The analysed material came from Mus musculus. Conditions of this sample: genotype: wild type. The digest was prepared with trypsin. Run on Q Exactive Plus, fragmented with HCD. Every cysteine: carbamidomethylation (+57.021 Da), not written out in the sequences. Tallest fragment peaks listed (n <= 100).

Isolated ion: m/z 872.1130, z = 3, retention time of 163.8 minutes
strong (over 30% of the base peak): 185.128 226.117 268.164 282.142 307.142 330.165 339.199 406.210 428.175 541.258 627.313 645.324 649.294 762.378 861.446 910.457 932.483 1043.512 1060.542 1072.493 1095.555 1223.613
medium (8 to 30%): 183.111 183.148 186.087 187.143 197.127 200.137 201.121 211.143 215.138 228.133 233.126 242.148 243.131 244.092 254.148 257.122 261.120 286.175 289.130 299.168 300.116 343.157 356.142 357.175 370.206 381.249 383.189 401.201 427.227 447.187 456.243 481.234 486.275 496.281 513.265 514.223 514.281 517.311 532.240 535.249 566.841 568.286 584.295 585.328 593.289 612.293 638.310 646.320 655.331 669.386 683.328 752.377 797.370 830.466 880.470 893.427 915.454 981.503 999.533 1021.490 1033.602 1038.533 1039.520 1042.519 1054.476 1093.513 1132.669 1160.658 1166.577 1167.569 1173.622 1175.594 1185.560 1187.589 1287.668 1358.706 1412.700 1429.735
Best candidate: IATLDMPSDQIAANLQAVINEVCK
Assignment confidence: 99%
Not ruled out: none
Molecular formula: C111H188N30O38S2; Theoretical neutral mass: 2613.3142 Da; Mass error: +1.1 ppm; Matched intensity: 63%; Bonds covered: 17 of 23; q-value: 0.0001; Protein's organism: Mus musculus; Order not fixed by the main ion series: I1-A2, L4-D5, P7-Q10, C23-K24
Marked peaks: y2 = 307.142, y3 = 406.210, y4 = 535.249, y5 = 649.294, y6 = 762.378, y7 = 861.446, y8 = 932.483, y9 = 1060.542, y10 = 1173.622, y11 = 1287.668, y12 = 1358.706, y13 = 1429.735, b2 = 185.128, b3 = 286.175, b5 = 514.281, b6 = 645.324, b10 = 1072.493, y2-18 = 289.130, y8-17 = 915.454, y9-17 = 1043.512, b3-18 = 268.164, b4-18 = 381.249, b6-18 = 627.313, b10-18 = 1054.476, b11-18 = 1167.569, AN internal = 186.087, TL-28 internal = 187.143, TL-18 internal = 197.127, NL-28 internal = 200.137, TL internal = 215.138, NL internal = 228.133, QI internal = 242.148, DQ internal = 244.092, AAN internal = 257.122, ANL internal = 299.168, PSD internal = 300.116, TLD internal = 330.165, NEV internal = 343.157, DQI internal = 357.175, IAAN internal = 370.206, ATLD internal = 401.201, ANLQ internal = 427.227, PSDQ internal = 428.175, VINE internal = 456.243, PSDQI internal = 541.258, PSDQIA internal = 612.293